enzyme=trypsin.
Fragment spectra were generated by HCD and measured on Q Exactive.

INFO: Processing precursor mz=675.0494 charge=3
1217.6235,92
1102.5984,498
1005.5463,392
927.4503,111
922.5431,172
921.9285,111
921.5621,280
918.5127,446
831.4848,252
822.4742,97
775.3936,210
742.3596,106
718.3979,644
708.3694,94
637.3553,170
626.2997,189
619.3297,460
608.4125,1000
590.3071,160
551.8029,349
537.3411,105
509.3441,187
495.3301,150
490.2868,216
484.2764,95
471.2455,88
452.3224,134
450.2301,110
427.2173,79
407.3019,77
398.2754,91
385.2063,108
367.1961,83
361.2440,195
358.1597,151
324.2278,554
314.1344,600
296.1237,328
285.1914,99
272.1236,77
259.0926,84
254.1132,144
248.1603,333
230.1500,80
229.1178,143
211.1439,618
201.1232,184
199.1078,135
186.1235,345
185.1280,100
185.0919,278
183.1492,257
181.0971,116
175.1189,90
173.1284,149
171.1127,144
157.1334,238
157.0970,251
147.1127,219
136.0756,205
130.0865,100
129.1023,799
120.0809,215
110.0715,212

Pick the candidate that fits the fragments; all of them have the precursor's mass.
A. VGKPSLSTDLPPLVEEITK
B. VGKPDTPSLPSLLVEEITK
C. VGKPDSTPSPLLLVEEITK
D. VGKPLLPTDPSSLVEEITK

Answer: D
Matches (b and y ions) = 9 for A, 9 for B, 9 for C and 17 for D.

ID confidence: 99%
Fragment assignments:
129.1023	a2
130.0865	y1-NH3
147.1127	y1
157.0970	b2
171.1127	int(PT-CO)
173.1284	int(SL-CO)
181.0971	int(PT-H2O)
183.1492	int(PL-CO)
185.0919	int(PS)
186.1235	int(GK)
199.1078	int(PT)
201.1232	int(SL)
211.1439	int(PL)
229.1178	int(VE)
230.1500	y2-H2O
248.1603	y2
254.1132	int(PSS-H2O)
259.0926	int(EE)
272.1236	int(PSS)
285.1914	b3
296.1237	int(PTD-H2O)
314.1344	int(PTD)
324.2278	int(PLL)
358.1597	int(VEE)
361.2440	y3
385.2063	int(PSSL)
427.2173	int(LPTD)
452.3224	int(KPLL)
471.2455	int(LVEE)
484.2764	int(PSSLV)
490.2868	y4
495.3301	b5
551.8029	y10(2+)
608.4125	b6
619.3297	y5
637.3553	int(PLLPTD)
708.3694	y13(2+)
718.3979	y6
831.4848	y7
918.5127	y8
1005.5463	y9
1102.5984	y10
1217.6235	y11